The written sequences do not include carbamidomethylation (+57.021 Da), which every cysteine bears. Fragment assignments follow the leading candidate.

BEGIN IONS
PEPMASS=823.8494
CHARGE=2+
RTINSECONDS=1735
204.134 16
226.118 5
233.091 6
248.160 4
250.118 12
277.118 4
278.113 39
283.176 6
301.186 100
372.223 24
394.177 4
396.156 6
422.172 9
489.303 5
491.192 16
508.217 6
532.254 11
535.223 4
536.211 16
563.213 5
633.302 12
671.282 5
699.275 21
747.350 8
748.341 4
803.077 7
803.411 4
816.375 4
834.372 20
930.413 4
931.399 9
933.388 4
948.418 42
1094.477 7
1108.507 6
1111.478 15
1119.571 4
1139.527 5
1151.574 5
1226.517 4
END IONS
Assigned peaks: 204.134 is y(2)+ +GK | 301.186 is y(3)+ +P | 372.223 is y(4)+ +A | 532.254 is y(5)+ +C | 633.302 is y(6)+ +T | 747.350 is y(7)+ +N | 834.372 is y(8)+ +S | 948.418 is y(9)+ +N | 1111.478 is y(10)+ +Y | 422.172 is b(3)+ +[Gln->pyro-Glu]-QFY | 536.211 is b(4)+ +N | 699.275 is b(5)+ +Y | 283.176 is y(3)-H2O+ | 930.413 is y(9)-H2O+ | 931.399 is y(9)-NH3+ | 394.177 is a(3)+ | 508.217 is a(4)+ | 671.282 is a(5)+ | 226.118 is APG internal | 250.118 is YN-CO internal | 278.113 is YN internal
Match: [Gln->pyro-Glu]-QFYNYNSNTCAPGK
Estimated confidence: near certain
Mods: cyclisation to pyroglutamate on the N-terminus
Formula: C72H99N19O24S
Error: +0.7 ppm
Share of listed intensity explained: 78%
Bonds covered: 10 of 13
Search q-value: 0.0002
Order not shown by the fragments: Q1-Y3, G13-K14

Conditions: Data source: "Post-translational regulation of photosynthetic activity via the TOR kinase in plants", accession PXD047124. The sample comes from Nicotiana benthamiana. Conditions of this sample: material: leaf. Cleavage enzyme: trypsin. MS2 spectra: HCD, acquired on Q Exactive.